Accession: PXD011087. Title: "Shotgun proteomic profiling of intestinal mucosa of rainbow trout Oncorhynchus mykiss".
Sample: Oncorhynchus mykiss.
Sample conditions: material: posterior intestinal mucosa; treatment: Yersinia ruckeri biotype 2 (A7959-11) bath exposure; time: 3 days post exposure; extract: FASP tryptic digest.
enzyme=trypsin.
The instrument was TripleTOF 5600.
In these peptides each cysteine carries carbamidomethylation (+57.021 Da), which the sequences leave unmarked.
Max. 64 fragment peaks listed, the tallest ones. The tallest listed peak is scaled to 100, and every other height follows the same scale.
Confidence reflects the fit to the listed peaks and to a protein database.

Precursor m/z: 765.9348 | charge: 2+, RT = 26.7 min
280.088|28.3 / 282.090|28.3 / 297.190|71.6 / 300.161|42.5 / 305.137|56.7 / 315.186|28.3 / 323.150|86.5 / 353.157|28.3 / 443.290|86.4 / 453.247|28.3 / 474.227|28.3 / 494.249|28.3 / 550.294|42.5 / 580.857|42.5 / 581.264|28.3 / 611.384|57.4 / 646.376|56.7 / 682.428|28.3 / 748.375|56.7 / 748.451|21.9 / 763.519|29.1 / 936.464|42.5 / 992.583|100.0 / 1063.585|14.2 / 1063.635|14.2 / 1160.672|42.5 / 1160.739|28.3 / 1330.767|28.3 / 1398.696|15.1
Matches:
  AEVAPAPAAAAPAKAPK, probability 0.99
Mods: none
Molecular formula: C69H115N19O20
Mass error: -1.0 ppm
Intensity explained: 40%
Bond coverage: 8 of 16
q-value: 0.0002
Precursor neutral mass: 1529.855 Da
Stretches of unproven order: A1-E2, P7-A10, P12-A13, K14-K17
Ion assignments:
280.088|28.3 "unknown" / 282.090|28.3 "unknown" / 297.190|71.6 "y3-H2O" / 300.161|42.5 "b3" / 305.137|56.7 "unknown" / 315.186|28.3 "unknown" / 323.150|86.5 "unknown" / 353.157|28.3 "unknown" / 443.290|86.4 "y4" / 453.247|28.3 "unknown" / 474.227|28.3 "unknown" / 494.249|28.3 "unknown" / 550.294|42.5 "unknown" / 580.857|42.5 "unknown" / 581.264|28.3 "unknown" / 611.384|57.4 "y6" / 646.376|56.7 "unknown" / 682.428|28.3 "y7" / 748.375|56.7 "unknown" / 748.451|21.9 "unknown" / 763.519|29.1 "unknown" / 936.464|42.5 "unknown" / 992.583|100.0 "y11" / 1063.585|14.2 "unknown" / 1063.635|14.2 "y12" / 1160.672|42.5 "y13" / 1160.739|28.3 "unknown" / 1330.767|28.3 "y15" / 1398.696|15.1 "unknown"